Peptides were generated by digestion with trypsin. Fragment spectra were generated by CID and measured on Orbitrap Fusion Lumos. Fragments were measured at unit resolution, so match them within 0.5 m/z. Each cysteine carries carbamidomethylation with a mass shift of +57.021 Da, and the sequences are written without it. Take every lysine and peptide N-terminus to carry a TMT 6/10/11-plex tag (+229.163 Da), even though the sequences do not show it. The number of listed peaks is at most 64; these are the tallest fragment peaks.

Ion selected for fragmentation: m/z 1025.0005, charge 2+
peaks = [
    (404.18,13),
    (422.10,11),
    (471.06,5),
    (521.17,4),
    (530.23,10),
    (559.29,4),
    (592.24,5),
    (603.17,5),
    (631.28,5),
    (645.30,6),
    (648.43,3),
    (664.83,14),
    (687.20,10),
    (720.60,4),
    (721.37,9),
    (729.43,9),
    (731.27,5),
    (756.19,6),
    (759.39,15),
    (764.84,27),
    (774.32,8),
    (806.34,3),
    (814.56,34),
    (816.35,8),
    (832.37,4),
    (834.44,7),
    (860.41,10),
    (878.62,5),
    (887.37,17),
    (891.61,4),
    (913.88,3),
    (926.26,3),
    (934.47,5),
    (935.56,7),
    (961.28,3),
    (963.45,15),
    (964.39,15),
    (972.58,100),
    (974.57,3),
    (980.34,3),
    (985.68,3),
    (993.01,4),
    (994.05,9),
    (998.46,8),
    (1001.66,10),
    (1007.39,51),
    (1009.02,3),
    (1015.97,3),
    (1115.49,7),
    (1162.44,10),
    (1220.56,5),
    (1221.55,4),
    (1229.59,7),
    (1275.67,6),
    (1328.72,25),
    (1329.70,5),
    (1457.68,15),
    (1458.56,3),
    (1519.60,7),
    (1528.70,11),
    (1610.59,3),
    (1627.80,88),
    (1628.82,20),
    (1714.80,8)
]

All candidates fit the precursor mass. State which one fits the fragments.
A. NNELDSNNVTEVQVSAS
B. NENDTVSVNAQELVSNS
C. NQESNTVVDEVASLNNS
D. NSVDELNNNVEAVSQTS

Answer: D

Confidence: high
Peaks accounted for: 404.18: y4-H2O | 422.10: y4 | 521.17: y5 | 530.23: b3 | 592.24: y6 | 645.30: b4 | 721.37: y7 | 756.19: b5-H2O | 774.32: b5 | 887.37: b6 | 934.47: y9 | 1001.66: b7 | 1015.97: precursor-H2O++ | 1115.49: b8 | 1162.44: y11 | 1229.59: b9 | 1275.67: y12 | 1328.72: b10 | 1329.70: b10 iso1 | 1457.68: b11 | 1458.56: b11 iso1 | 1519.60: y14 | 1528.70: b12 | 1627.80: b13 | 1628.82: b13 iso1 | 1714.80: b14